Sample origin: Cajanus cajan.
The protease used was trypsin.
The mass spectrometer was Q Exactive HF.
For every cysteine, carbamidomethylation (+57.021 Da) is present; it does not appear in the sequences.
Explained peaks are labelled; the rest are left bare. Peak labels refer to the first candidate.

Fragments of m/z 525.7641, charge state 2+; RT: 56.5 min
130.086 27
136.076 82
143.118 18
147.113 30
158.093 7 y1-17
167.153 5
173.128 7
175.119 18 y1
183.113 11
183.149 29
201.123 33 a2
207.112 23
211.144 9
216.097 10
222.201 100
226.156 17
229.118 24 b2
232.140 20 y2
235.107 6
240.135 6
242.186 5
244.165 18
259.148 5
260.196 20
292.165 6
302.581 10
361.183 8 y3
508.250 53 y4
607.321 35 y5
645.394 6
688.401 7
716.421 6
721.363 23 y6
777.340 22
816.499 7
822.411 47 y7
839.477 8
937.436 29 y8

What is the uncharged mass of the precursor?
Taking the proton mass 1.00728 off the m/z and then multiplying by 2 gives 1049.514 Da.

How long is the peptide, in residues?
Residues: 9.

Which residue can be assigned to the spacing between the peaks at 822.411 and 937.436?
With a residue mass of 115.027, aspartate (D) matches the gap of 115.025.

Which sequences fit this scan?
LDTNVFEGR (99%)

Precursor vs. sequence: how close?
That is an error of -0.5 ppm, since the calculated m/z is 525.7644.

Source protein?
dihydropyrimidinase (KK1_005859, A0A151U1N7), residues 449 to 457.

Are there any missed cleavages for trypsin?
No, none.

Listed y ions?
y1, y2, y3, y4, y5, y6, y7 and y8.